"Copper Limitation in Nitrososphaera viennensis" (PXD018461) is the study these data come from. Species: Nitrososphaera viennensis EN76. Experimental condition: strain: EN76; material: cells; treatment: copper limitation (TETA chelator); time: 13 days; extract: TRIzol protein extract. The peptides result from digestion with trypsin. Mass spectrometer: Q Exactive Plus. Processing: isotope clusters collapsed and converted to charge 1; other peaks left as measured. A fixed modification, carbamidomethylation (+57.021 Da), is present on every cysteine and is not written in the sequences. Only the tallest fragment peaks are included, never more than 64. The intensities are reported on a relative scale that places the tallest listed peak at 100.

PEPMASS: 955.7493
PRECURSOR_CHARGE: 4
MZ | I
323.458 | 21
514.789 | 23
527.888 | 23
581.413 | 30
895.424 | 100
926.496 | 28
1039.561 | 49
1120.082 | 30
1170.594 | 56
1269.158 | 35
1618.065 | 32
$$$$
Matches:
- RILVVDDNNMIADLAEIILQTAGYSCTKVNEGRK: weak
Identified fragments: 581.41 [b5] | 1039.56 [b9] | 1170.59 [b10] | 1269.16 [y23^2]